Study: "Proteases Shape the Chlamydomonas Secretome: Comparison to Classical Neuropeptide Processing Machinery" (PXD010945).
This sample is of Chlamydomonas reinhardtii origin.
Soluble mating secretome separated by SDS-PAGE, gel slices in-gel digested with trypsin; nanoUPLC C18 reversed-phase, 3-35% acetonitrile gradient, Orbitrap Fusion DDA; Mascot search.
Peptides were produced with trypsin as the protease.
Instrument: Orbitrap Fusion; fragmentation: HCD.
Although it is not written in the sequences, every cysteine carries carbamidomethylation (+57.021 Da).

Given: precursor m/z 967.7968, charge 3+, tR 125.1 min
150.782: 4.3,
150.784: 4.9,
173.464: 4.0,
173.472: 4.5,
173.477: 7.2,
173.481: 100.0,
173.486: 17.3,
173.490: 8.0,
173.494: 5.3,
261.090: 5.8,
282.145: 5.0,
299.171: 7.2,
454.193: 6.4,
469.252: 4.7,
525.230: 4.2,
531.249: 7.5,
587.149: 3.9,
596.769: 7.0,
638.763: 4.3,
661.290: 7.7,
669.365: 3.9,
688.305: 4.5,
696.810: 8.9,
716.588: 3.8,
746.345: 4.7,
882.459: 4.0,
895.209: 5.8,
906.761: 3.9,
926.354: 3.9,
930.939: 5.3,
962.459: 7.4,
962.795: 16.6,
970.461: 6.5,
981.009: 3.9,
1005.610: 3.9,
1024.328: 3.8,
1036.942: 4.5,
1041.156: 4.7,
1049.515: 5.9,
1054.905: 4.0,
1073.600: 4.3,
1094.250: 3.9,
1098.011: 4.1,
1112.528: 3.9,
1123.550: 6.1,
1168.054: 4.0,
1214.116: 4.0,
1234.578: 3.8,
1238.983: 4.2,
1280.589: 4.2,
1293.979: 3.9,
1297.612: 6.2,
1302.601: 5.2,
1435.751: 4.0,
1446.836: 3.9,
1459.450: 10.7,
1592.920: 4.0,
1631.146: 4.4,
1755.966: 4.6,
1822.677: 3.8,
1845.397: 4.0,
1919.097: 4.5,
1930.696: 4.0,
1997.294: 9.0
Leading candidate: QGLGDADFSAVMEAVLGQAAAEATEAHNK
Est. probability: 0.60
Precursor neutral mass: 2900.369 Da
Marked peaks: y4 (469.252), y9 (970.461), y11 (1112.528), y13 (1297.612), y21^2+ (1049.515), b3 (299.171), y13-NH3 (1280.589), b3-NH3 (282.145), b5-NH3 (454.193), b6-NH3 (525.230)